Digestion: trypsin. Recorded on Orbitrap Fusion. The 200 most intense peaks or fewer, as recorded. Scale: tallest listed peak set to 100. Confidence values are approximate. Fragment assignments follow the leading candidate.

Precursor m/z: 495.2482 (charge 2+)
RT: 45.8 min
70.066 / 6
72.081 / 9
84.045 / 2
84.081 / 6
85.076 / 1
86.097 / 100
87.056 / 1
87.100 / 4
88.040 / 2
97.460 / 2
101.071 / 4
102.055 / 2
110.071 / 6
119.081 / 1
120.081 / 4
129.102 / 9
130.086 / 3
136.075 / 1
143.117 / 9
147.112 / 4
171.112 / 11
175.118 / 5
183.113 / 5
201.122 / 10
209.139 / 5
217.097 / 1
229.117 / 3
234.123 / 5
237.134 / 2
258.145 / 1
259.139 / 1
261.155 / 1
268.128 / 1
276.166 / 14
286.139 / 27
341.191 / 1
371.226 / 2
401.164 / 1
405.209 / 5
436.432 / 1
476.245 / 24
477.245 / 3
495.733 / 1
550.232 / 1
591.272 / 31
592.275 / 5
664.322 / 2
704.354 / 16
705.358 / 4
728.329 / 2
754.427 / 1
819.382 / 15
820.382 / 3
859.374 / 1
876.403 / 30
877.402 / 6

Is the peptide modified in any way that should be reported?
No modification to report.

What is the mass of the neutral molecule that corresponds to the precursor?
Multiplying (m/z − 1.00728) by 2 gives a neutral mass of 988.482 Da.

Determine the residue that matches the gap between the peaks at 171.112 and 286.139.
With a residue mass of 115.027, aspartate (D) matches the gap of 115.027.

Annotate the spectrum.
{"84.05": "imm(E-H2O)", "86.10": "imm(L/I)", "87.10": "imm(L/I) isotope", "88.04": "imm(D)", "102.06": "imm(E)", "143.12": "a2", "171.11": "b2", "175.12": "y1", "201.12": "internal-DL-CO", "229.12": "internal-DL", "258.15": "a3", "259.14": "y2-NH3", "268.13": "b3-H2O", "276.17": "y2", "286.14": "b3", "401.16": "internal-GDLD", "405.21": "y3", "476.25": "y4", "477.25": "y4 isotope", "591.27": "y5", "592.28": "y5 isotope", "704.35": "y6", "705.36": "y6 isotope", "819.38": "y7", "820.38": "y7 isotope", "859.37": "y8-NH3", "876.40": "y8", "877.40": "y8 isotope"}

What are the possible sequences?
* LGDLDAETR (very high)